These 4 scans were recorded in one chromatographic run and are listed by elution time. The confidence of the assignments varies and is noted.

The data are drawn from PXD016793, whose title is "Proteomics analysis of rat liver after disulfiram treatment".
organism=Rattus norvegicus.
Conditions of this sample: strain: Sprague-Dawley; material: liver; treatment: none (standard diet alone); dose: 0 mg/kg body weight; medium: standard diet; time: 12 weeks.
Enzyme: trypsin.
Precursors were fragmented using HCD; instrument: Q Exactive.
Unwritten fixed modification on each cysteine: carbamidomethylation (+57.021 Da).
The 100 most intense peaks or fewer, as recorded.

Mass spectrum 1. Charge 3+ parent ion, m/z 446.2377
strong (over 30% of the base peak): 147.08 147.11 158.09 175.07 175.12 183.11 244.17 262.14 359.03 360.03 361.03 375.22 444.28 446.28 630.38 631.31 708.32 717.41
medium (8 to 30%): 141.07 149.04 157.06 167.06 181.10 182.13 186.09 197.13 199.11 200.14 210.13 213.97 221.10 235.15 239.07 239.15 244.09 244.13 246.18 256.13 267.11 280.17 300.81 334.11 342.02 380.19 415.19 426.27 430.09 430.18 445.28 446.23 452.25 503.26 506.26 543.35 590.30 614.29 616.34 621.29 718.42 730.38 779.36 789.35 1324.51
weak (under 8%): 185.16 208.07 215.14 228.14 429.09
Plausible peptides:
1. QVIEHVQAQER - 90%
Bonds covered: 5 of 10
Fragment matches:
  158.09 y1-NH3
  631.31 y5
  175.12 y1
  503.26 y4
  730.38 y6
  614.29 y5-NH3
  210.13 b2-H2O
  452.25 b4-H2O
  590.30 b5-NH3
  200.14 a2
  415.19 y3-NH3
  228.14 b2
Likely interfering peptide: NASDMIDK, 2+, precursor 447.21. Ions: y1 147.11, b2 186.09, y2 262.14, y3 375.22, y4 506.26, y5 621.29, y6 708.32, y7 779.36

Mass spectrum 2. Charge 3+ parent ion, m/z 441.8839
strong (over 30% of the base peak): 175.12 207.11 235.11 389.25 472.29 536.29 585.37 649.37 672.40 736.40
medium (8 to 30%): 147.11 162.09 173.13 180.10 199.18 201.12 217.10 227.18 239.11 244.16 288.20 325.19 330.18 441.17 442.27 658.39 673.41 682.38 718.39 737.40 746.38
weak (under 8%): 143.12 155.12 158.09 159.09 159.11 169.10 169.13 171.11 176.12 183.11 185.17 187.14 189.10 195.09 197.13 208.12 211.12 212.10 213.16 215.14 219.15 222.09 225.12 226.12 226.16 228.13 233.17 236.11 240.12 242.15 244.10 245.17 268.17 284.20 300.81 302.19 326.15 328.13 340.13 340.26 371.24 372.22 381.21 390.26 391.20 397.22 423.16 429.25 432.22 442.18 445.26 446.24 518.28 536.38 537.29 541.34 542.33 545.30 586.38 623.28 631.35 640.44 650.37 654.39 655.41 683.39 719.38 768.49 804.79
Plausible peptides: no confident match

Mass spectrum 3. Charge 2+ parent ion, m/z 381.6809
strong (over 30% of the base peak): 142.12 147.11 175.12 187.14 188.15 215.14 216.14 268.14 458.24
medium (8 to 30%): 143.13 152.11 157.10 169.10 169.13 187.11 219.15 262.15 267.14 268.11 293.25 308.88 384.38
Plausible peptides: none found

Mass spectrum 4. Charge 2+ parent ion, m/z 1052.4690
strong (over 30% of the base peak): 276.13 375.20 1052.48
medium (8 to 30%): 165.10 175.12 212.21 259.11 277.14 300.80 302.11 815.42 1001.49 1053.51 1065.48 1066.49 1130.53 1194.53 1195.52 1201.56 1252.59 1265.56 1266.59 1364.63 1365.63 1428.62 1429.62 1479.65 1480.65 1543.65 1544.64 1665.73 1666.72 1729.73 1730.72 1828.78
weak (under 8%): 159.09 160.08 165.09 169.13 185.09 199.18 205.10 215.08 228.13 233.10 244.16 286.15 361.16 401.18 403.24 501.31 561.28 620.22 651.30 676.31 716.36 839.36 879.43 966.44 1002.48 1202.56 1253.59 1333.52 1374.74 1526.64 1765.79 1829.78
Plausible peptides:
1. FQVWDYAEGEVETM[+15.9949]LDR - 99%
Bonds covered: 11 of 16
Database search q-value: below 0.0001
Fragment matches:
  276.13 b2
  375.20 b3
  175.12 y1
  1065.48 y9
  1543.65 y13
  1194.53 y10
  1265.56 y11
  1729.73 y14
  1428.62 y12
  1001.49 y9-CH4SO
  1201.56 y11-CH4SO
  1665.73 y14-CH4SO
  1479.65 y13-CH4SO
  1364.63 y12-CH4SO
  277.14 b2 isotope
  1130.53 y10-CH4SO
  259.11 b2-NH3
  1066.49 y9 isotope
  302.11 internal WD
  1429.62 y12 isotope
  1544.64 y13 isotope
  1480.65 y13-CH4SO isotope
  1828.78 y15
  815.42 y7-CH4SO
  1365.63 y12-CH4SO isotope
  1666.72 y14-CH4SO isotope
  159.09 immonium W
  1202.56 y11-CH4SO isotope
  1526.64 y13-NH3
  1829.78 y15 isotope
  401.18 internal VWD
  879.43 y7
  676.31 b5
  561.28 b4
  1002.48 y9-CH4SO isotope
  228.13 internal QV
  839.36 b6
  651.30 y5
  403.24 y3